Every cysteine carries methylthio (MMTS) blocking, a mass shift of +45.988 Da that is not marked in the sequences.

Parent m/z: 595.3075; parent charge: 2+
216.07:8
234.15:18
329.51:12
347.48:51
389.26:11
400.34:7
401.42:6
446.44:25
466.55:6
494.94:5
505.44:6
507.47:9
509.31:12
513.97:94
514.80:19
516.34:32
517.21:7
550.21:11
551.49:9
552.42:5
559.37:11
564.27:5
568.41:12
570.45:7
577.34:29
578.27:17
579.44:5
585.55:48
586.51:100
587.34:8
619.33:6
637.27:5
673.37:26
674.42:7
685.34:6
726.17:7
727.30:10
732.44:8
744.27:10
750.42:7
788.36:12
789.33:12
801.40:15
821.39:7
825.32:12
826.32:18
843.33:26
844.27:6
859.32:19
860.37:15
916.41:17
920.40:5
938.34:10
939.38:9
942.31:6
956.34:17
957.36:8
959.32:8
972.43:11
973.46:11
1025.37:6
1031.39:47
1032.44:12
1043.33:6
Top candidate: SADDQNLVLSK
Probability: 99%
Modifications: none | Molecular formula: C49H84N14O20 | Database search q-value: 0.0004 | Neutral mass: 1188.600 Da | Residues the ladder does not order: S1-A2
Peak annotations: y2-H2O+ 216.07, y2+ 234.15, y3+ 347.48, b4+ 389.26, y4+ 446.44, y9++ 516.34, y5+ 559.37, parent-H2O++ 586.51, y6+ 673.37, y6+ M+1 674.42, b7-H2O+ 726.17, b7-NH3+ 727.30, b7+ 744.27, y7+ 801.40, b8-H2O+ 825.32, b8-NH3+ 826.32, b8+ 843.33, b8+ M+1 844.27, y8+ 916.41, b9-H2O+ 938.34, b9+ 956.34, b9+ M+1 957.36, b10-H2O+ 1025.37, y9+ 1031.39, y9+ M+1 1032.44, b10+ 1043.33

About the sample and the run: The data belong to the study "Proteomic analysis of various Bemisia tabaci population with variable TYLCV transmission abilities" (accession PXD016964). The analysed material came from Bemisia tabaci. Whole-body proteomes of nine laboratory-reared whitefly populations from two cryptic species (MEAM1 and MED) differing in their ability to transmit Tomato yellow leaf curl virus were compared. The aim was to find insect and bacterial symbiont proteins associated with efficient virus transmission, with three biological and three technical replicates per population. Experimental condition: material: whole adult insects; medium: cotton seedlings. The sample was digested using trypsin. Data were collected on LTQ Orbitrap Velos. Low-resolution MS/MS; allow 0.5 m/z on fragment masses.